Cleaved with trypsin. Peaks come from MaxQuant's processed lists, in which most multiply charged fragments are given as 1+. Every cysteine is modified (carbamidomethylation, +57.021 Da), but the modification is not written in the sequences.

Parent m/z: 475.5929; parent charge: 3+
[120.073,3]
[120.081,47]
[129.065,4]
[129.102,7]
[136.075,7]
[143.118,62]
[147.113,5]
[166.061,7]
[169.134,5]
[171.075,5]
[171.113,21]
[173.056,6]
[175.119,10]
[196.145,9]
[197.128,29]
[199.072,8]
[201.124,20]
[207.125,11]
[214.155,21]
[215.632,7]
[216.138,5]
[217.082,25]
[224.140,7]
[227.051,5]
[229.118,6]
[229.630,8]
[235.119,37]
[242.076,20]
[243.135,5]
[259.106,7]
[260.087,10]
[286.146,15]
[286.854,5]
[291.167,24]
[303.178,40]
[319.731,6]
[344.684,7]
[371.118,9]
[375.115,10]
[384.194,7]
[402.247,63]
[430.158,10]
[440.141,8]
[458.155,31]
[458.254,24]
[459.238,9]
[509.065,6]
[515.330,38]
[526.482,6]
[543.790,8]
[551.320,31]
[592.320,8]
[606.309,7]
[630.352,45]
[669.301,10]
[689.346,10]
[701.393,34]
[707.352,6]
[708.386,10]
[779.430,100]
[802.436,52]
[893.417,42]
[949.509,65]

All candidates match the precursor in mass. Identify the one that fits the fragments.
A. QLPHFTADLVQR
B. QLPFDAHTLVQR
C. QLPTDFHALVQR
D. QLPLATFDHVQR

A.

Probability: 0.99
Matched peaks:
- imm F, 120.081
- y1, 175.119
- internal DL-28, 201.124
- internal PH-28, 207.125
- a2, 214.155
- b2-18, 224.140
- internal DL, 229.118
- b4-18^2, 229.630
- internal PH, 235.119
- y2-17, 286.146
- y2, 303.178
- y3, 402.247
- b4-18, 458.254
- b4-17, 459.238
- y4, 515.330
- y9^2, 543.790
- y10^2, 592.320
- b5-17, 606.309
- y5, 630.352
- internal PHFTAD, 669.301
- y6, 701.393
- b6-17, 707.352
- y7, 802.436
- b8-17, 893.417
- y8, 949.509